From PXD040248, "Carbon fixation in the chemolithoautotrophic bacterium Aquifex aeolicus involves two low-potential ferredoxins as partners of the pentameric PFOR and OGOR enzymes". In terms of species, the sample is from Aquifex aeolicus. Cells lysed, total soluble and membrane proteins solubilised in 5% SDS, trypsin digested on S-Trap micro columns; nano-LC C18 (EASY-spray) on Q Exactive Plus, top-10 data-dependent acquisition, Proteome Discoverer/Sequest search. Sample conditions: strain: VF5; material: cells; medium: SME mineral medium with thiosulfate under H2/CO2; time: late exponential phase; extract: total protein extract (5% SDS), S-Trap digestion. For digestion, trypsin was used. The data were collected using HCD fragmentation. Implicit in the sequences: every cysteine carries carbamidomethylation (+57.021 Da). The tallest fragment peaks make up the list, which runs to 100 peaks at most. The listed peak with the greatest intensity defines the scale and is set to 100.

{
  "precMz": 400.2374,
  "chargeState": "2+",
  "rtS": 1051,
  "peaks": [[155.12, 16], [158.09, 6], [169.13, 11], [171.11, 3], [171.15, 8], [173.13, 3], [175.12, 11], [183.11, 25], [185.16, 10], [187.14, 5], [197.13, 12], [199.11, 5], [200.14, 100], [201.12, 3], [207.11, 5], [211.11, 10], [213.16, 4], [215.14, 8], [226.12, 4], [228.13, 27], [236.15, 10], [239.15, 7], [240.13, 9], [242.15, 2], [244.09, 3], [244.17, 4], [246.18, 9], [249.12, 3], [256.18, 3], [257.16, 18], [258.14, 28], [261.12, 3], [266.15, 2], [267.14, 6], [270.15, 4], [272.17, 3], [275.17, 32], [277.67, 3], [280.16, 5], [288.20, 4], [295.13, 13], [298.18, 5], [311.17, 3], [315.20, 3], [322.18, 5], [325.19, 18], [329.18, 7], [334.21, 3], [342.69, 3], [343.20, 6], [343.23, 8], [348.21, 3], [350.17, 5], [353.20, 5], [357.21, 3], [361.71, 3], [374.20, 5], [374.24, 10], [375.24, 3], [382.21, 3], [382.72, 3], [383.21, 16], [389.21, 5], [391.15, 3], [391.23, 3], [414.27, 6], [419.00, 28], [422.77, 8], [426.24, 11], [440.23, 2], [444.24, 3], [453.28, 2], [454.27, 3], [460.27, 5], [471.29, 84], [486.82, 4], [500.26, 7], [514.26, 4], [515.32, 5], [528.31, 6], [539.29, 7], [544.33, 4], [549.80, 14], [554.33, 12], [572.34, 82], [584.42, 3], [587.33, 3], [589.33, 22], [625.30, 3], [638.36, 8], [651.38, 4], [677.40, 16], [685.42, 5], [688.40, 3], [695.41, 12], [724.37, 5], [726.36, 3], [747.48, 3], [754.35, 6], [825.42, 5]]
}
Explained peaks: {"y2": 275.17, "y3": 374.24, "y4": 471.29, "y4^2+": 236.15, "y5": 572.34, "y6": 685.42, "b2": 228.13, "b3": 329.18, "b4": 426.24, "y2-H2O": 257.16, "y2-NH3": 258.14, "y3-NH3": 357.21, "y4-H2O": 453.28, "y4-NH3": 454.27, "y5-H2O": 554.33, "y5-H2O^2+": 277.67, "y6-H2O^2+": 334.21, "b2-NH3": 211.11, "b3-H2O": 311.17, "a2": 200.14, "p-H2O^2+": 391.23, "int(PV-CO)": 169.13, "int(TP-CO)": 171.11, "int(LT-CO)": 187.14, "int(PV)": 197.13, "int(TP)": 199.11, "int(LT)": 215.14, "int(TPV-H2O)": 280.16, "int(TPV)": 298.18, "int(PVQ)": 325.19}
Best match: NLTPVQK
Posterior probability: 0.98
Close rivals: none close
Calculated monoisotopic mass: 798.4600 Da | Matched intensity: 54% | From protein: Aconitate hydratase A (aco, O67656) | Location: 631-637 | Protein's organism: Aquifex aeolicus | Specificity: one end was not made by the enzyme